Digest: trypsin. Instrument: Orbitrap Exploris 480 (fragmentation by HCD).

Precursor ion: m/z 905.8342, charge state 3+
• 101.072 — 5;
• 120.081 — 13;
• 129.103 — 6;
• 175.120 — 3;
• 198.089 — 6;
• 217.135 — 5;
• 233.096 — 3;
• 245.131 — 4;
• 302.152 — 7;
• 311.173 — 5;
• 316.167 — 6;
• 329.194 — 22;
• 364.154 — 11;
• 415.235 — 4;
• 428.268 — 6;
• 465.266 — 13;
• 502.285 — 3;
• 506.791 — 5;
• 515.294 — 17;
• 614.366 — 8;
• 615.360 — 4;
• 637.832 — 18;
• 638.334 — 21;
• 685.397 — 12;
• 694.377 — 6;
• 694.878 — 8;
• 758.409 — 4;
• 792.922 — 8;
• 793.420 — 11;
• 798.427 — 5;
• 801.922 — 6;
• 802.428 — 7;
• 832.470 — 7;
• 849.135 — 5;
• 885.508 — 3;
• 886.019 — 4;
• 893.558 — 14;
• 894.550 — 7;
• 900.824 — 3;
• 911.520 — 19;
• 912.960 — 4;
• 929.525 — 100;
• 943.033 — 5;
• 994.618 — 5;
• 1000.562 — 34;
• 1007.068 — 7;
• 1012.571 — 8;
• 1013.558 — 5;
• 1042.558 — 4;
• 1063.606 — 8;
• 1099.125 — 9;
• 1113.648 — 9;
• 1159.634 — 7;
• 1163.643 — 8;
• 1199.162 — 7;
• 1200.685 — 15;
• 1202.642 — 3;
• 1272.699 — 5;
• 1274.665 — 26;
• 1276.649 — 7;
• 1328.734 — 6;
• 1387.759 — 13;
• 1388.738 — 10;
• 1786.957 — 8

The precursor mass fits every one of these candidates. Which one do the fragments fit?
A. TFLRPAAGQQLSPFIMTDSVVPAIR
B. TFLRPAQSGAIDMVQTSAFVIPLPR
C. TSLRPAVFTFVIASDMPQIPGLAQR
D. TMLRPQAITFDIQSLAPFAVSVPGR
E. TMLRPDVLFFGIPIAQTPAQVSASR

Choice D, TMLRPQAITFDIQSLAPFAVSVPGR. b and y ions matched to peaks: 2 for A, 2 for B, 2 for C, 27 for D and 3 for E.

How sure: 0.99
Labelled peaks: 929.525 y9, 1000.562 y10, 1274.665 b11, 329.194 y3, 638.334 b11++ iso1, 911.520 b8, 637.832 b11++, 515.294 y5, 1200.685 y12, 1387.759 b12, 120.081 immonium F, 465.266 y9++, 685.397 y7, 364.154 int TFD, 793.420 b14-NH3++, 1113.648 y11, 1786.957 b16, 614.366 y6, 694.878 b12++ iso1, 1012.571 b9, 792.922 b14-H2O++, 802.428 b14++ iso1, 832.470 y8, 1159.634 b10, 801.922 b14++, 694.377 b12++, 316.167 int APF, 1328.734 y13, 428.268 y4, 506.791 b9++, 101.072 immonium Q, 798.427 b7, 1042.558 b19-H2O++, 245.131 int ML, 758.409 b13++, 415.235 int PFAV, 233.096 b2, 175.120 y1, 502.285 b4